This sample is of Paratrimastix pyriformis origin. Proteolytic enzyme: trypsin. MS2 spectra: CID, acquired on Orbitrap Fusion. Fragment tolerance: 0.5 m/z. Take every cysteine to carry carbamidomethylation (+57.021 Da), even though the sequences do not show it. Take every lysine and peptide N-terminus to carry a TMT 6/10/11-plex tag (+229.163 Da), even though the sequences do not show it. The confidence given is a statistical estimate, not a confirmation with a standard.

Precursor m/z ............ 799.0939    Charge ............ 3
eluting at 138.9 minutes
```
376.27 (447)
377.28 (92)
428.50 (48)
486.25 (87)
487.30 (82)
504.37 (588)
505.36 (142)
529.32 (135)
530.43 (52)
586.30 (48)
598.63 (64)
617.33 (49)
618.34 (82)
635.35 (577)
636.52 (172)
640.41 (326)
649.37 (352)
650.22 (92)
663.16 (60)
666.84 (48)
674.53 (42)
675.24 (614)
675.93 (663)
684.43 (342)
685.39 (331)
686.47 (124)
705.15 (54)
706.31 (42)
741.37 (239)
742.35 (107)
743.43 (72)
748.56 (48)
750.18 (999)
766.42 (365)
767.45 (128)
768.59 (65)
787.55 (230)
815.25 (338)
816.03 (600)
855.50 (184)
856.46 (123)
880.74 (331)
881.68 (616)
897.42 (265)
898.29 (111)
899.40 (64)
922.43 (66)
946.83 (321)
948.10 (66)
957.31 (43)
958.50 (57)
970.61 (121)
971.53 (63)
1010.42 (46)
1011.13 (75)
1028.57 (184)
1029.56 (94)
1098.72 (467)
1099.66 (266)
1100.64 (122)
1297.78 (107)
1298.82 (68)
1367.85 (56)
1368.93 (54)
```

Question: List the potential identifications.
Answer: SLVGVGIDQPTAMMMMQK - almost certain

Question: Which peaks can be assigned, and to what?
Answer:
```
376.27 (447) [y1]
377.28 (92) [y1 iso1]
428.50 (48) [n/a]
486.25 (87) [y2-18 or b8(2+)]
487.30 (82) [n/a]
504.37 (588) [y2]
505.36 (142) [y2 iso1]
529.32 (135) [b3]
530.43 (52) [b3 iso1]
586.30 (48) [b4]
598.63 (64) [b10(2+)]
617.33 (49) [y3-18]
618.34 (82) [y3-17]
635.35 (577) [y3]
636.52 (172) [y3 iso1]
640.41 (326) [n/a]
649.37 (352) [y9(2+) or b11(2+)]
650.22 (92) [n/a]
663.16 (60) [n/a]
666.84 (48) [n/a]
674.53 (42) [n/a]
675.24 (614) [n/a]
675.93 (663) [n/a]
684.43 (342) [b12(2+)]
685.39 (331) [n/a]
686.47 (124) [n/a]
705.15 (54) [n/a]
706.31 (42) [n/a]
741.37 (239) [b13-18(2+) or b13-17(2+)]
742.35 (107) [n/a]
743.43 (72) [n/a]
748.56 (48) [n/a]
750.18 (999) [b13(2+)]
766.42 (365) [y4]
767.45 (128) [y4 iso1]
768.59 (65) [n/a]
787.55 (230) [n/a]
815.25 (338) [b14(2+)]
816.03 (600) [n/a]
855.50 (184) [b7]
856.46 (123) [b7 iso1]
880.74 (331) [b15(2+)]
881.68 (616) [n/a]
897.42 (265) [y5]
898.29 (111) [y5 iso1]
899.40 (64) [n/a]
922.43 (66) [n/a]
946.83 (321) [b16(2+)]
948.10 (66) [n/a]
957.31 (43) [n/a]
958.50 (57) [n/a]
970.61 (121) [b8]
971.53 (63) [b8 iso1]
1010.42 (46) [n/a]
1011.13 (75) [n/a]
1028.57 (184) [y6]
1029.56 (94) [y6 iso1]
1098.72 (467) [b9]
1099.66 (266) [n/a]
1100.64 (122) [n/a]
1297.78 (107) [y9]
1298.82 (68) [y9 iso1]
1367.85 (56) [b12]
1368.93 (54) [b12 iso1]
```